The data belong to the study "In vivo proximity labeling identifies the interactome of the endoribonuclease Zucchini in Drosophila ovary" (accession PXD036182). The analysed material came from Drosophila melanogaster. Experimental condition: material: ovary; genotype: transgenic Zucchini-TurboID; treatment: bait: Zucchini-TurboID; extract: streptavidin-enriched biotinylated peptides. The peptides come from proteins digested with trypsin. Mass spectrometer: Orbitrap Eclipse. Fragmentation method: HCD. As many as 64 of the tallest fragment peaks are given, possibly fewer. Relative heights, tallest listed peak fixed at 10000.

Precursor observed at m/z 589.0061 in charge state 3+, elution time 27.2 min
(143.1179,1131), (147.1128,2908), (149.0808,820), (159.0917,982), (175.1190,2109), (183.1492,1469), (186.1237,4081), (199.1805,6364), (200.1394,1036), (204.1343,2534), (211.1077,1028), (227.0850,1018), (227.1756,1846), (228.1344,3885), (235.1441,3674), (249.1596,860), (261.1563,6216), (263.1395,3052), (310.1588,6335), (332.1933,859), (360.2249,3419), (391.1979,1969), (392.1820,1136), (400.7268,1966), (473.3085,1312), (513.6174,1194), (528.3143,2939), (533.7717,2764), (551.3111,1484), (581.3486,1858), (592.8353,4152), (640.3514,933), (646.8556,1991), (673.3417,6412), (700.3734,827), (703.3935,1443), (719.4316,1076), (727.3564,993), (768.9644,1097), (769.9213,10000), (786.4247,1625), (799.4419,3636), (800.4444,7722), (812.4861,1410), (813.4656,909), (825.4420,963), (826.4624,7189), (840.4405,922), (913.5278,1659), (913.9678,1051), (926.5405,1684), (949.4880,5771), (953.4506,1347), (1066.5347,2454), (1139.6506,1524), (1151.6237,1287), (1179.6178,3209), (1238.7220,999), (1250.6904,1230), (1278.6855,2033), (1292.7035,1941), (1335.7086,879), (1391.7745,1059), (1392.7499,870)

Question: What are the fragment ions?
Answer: y1 +K at 147.1128; y2 +G at 204.1343; y3 +G at 261.1563; y4 +V at 360.2249; y5 +I at 473.3085; y8 +PEI at 812.4861; y10++ +SR at 528.3143; y11++ +E at 592.8353; y12++ +K(bio) at 769.9213; y12+++ at 513.6174; y13++ +L at 826.4624; y13+++ at 551.3111; b2 +IL at 227.1756; b3 +K(bio) at 581.3486; b8 at 1179.6178; b9 +I at 1292.7035; b9++ at 646.8556; b10++ +I at 703.3935; y2-H2O at 186.1237; a2 at 199.1805; a8 at 1151.6237; int(K(bio)ESR) at 727.3564

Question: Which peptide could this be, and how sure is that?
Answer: ILK(bio)ESRPEIIVGGK (confidence 90%)